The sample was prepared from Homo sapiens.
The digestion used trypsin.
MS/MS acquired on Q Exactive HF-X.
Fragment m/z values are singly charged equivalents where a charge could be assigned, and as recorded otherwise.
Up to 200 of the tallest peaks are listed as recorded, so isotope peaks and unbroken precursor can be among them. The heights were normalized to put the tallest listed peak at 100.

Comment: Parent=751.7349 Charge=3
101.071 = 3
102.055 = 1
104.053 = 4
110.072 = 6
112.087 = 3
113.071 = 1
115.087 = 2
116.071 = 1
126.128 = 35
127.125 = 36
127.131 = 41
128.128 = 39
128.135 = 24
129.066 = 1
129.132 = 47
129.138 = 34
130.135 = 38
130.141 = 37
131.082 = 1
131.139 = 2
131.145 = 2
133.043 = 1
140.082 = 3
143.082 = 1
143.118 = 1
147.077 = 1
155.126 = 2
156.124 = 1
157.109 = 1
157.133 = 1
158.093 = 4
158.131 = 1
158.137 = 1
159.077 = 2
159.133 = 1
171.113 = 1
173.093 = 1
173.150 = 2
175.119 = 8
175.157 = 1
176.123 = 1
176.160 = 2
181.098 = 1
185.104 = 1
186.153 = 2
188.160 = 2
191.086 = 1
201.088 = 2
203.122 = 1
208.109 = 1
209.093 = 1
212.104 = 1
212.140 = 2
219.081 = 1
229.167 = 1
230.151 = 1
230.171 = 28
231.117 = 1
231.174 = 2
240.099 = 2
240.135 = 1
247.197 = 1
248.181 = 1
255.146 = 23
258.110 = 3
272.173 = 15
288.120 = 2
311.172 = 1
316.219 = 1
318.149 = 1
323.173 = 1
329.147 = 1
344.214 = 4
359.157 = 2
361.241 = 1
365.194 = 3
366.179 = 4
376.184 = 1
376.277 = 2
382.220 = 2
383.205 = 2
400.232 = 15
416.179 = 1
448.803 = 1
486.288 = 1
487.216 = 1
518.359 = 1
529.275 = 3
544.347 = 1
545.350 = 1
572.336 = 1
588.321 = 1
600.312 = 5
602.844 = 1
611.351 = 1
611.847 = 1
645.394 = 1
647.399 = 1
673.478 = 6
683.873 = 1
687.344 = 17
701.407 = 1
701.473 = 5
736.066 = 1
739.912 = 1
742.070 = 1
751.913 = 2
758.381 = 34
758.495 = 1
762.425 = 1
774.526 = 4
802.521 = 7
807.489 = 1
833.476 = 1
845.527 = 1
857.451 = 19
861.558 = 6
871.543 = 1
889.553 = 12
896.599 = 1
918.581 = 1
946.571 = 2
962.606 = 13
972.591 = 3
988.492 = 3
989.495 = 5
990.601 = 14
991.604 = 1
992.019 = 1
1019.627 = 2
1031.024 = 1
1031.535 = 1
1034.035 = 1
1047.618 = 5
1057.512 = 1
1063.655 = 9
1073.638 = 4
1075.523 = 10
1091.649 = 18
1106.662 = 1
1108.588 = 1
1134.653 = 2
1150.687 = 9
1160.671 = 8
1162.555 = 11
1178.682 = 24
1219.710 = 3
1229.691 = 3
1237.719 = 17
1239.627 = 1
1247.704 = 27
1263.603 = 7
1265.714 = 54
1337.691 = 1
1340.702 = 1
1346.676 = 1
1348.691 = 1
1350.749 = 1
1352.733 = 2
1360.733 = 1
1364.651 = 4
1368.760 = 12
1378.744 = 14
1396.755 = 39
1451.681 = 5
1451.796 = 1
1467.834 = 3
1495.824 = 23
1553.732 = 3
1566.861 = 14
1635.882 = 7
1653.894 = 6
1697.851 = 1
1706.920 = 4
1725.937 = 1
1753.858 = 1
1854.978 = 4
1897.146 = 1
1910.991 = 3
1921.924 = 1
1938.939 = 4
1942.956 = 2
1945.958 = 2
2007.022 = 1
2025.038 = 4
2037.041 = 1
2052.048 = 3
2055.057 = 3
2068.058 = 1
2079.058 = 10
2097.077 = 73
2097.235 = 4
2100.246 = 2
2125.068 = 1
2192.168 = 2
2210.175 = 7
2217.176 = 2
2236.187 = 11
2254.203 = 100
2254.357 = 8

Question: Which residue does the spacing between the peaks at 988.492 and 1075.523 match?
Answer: Difference 87.031, in line with serine (S) (residue mass 87.032).

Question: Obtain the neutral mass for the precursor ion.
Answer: The calculation (m/z − 1.00728) × 3 returns 2252.183 Da.

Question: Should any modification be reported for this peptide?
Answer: Yes: a TMT 6/10/11-plex tag on the N-terminus and a TMT 6/10/11-plex tag on K2.

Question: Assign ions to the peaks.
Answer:
b8: 1265.714
reporter: 129.132
reporter: 127.131
reporter: 128.128
b9: 1396.755
reporter: 130.135
reporter: 130.141
reporter: 127.125
reporter: 126.128
reporter: 129.138
y7: 758.381
whole tag: 230.171
b8-H2O: 1247.704
reporter: 128.135
b7: 1178.682
b10: 1495.824
y2-NH3: 255.146
y8: 857.451
b6: 1091.649
a8: 1237.719
y6: 687.344
y3: 400.232
y2: 272.173
b11: 1566.861
b5: 990.601
b9-H2O: 1378.744
a5: 962.606
a9: 1368.760
b4: 889.553
y11: 1162.555
y10: 1075.523
a6: 1063.655
a7: 1150.687
y1: 175.119
b7-H2O: 1160.671
b12-H2O: 1635.882
b3: 802.521
y12: 1263.603
a2: 673.478
a4: 861.558
b12: 1653.894
y5: 600.312
y14: 1451.681
b2: 701.473
a3: 774.526
y1-NH3: 158.093
b1: 344.214
b6-H2O: 1073.638
y13: 1364.651
b13-H2O: 1706.920
imm(M): 104.053
a10: 1467.834
y4: 529.275
imm(Q): 101.071
b5-H2O: 972.591
y9: 988.492
int EQ: 258.110
imm(R-NH3): 112.087
y3-NH3: 383.205
y3-H2O: 382.220
whole tag isotope: 231.174
reporter: 131.139
int ASAE: 359.157
reporter: 131.145
int AE: 201.088
int AS: 159.077
int SAE: 288.120
int EQ-H2O: 240.099
int MV-CO: 203.122
int SM: 219.081
imm(E): 102.055
a1: 316.219
int AS-CO: 131.082
int AEQ: 329.147
int K[TMT6plex]TST: 647.399
int VA: 171.113
b4-H2O: 871.543
int SM-CO: 191.086
int VA-CO: 143.118
int SMV: 318.149
int SAEQ: 416.179
y1-H2O: 157.109
int MV: 231.117
y1 isotope: 176.123
b5 isotope: 991.604
y10-H2O: 1057.512
int AE-CO: 173.093

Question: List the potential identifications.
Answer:
1. [TMT6plex]-NK[TMT6plex]TSTTSSMVASAEQPR | firm

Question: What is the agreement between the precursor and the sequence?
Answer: Calculation gives m/z 751.7352, hence an error of -0.3 ppm.

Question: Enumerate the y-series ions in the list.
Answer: y1, y2, y3, y4, y5, y6, y7, y8, y9, y10, y11, y12, y13 and y14.

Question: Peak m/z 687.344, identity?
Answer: You are looking at y6 at m/z 687.344, which corresponds to the last 6 residues (SAEQPR), charge 1+.

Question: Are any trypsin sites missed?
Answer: The missed-cleavage count is 1, with no cut after K2.